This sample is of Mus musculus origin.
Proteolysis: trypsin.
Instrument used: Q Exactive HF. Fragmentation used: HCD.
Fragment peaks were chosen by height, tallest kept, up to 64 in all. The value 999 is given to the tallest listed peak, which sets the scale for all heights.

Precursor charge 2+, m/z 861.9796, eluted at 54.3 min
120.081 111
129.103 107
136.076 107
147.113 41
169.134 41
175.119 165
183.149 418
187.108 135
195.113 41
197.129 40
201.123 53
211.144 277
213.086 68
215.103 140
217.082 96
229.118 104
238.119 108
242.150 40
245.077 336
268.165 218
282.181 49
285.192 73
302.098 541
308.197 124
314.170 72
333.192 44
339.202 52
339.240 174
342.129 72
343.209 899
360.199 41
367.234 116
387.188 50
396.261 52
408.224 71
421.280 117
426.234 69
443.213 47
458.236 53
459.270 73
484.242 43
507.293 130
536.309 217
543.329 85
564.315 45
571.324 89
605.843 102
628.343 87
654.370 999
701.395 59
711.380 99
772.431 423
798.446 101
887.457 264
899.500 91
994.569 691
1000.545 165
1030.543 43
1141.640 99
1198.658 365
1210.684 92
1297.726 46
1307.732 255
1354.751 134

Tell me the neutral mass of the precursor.
M = (m/z − 1.00728) × 2 = 1721.945 Da.

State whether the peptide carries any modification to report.
No modification to report.

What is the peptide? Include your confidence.
GTPLGVGFPVGIAVDPAR (confidence 99%)

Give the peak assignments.
120.08 → F immonium
175.12 → y1+
238.12 → b3-H2O+
242.15 → int(GIA)
268.17 → int(PLG)
343.21 → y3+
367.23 → int(PLGV)
408.22 → b5-H2O+
426.23 → b5+
458.24 → y4+
507.29 → b6-H2O+
564.32 → b7-H2O+
571.32 → y11++
628.34 → y6+
711.38 → b8-H2O+
798.45 → y8+
994.57 → y10+
1141.64 → y11+
1198.66 → y12+
1297.73 → y13+
1354.75 → y14+

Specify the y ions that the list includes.
y1, y3, y4, y6, y8, y10, y11, y12, y13 and y14.

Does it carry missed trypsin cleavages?
Missed cleavages: none.

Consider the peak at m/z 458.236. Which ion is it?
The peak at m/z 458.236 is the ion y4+, which here means the last 4 residues (DPAR), charge 1+.